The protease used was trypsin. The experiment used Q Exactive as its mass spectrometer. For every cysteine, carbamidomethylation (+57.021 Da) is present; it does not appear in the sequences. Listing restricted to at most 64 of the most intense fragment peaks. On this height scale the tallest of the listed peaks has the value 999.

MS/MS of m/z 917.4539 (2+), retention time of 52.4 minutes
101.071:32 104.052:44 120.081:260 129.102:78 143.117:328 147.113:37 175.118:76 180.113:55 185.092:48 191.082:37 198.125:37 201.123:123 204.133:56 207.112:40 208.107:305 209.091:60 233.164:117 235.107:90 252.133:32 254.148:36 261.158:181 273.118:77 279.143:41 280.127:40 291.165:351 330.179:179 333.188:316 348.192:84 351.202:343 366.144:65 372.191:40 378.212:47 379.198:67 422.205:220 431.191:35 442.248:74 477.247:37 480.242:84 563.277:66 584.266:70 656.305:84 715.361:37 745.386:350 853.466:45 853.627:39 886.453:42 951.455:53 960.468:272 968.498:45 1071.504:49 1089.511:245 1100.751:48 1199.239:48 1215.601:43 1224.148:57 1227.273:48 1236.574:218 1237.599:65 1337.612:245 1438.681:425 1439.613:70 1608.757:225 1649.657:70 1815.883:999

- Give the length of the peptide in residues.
  Its length is 17 residues.

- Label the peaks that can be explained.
  175.118 -> y1, 333.188 -> y3, 960.468 -> y9, 1236.574 -> y11, 1337.612 -> y12, 1438.681 -> y13, 1608.757 -> y15, 745.386 -> b7, 1089.511 -> b10, 431.191 -> y4-NH3, 208.107 -> b2-H2O, 209.091 -> b2-NH3, 279.143 -> b3-H2O, 280.127 -> b3-NH3, 378.212 -> b4-H2O, 379.198 -> b4-NH3, 480.242 -> b5-NH3, 1071.504 -> b10-H2O, 101.071 -> a1, 198.125 -> a2, 201.123 -> internal-VT, 120.081 -> immonium F

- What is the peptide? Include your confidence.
  1. QPAVTTFENTPLSDASR [0.99]

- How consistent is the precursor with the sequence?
  Computed m/z 917.4525, giving +1.5 ppm error.

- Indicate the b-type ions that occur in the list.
  b7 and b10.